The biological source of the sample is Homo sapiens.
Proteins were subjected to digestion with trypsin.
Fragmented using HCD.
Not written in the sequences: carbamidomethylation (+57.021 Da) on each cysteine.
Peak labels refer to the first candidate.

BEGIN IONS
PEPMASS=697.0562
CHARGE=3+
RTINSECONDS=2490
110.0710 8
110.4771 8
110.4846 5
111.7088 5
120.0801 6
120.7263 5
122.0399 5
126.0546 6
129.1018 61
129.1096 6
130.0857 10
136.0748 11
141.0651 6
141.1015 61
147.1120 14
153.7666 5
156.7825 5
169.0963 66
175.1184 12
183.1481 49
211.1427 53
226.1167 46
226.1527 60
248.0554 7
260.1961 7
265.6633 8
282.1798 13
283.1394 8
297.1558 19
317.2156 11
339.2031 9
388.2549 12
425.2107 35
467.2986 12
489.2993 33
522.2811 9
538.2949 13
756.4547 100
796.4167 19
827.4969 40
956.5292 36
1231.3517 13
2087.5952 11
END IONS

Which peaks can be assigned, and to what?
| m/z | ion |
|---|---|
| 129.1018 | y1-H2O |
| 130.0857 | y1-NH3 |
| 141.1015 | int. PA-CO |
| 147.1120 | y1 |
| 169.0963 | int. PA |
| 183.1481 | a2 |
| 211.1427 | b2 |
| 226.1167 | int. PAG |
| 226.1527 | int. PK |
| 260.1961 | y2 |
| 282.1798 | b3 |
| 297.1558 | int. PAGA |
| 317.2156 | y3 |
| 339.2031 | b4 |
| 388.2549 | y4 |
| 425.2107 | int. PAGAGA |
| 489.2993 | y5 |
| 538.2949 | b7 |
| 756.4547 | y8 |
| 827.4969 | y9 |
| 956.5292 | y10 |

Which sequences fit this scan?
LPAGAGAPKAGLEEAPAVTAGLK, probability 0.99

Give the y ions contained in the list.
y1, y2, y3, y4, y5, y8, y9 and y10.

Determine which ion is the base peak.
m/z: 756.4547 | Ion: y8 | Description: the last 8 residues (PAVTAGLK), charge 1+

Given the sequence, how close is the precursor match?
Calc. m/z 697.0599, error -5.3 ppm.

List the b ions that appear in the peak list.
b2, b3, b4 and b7.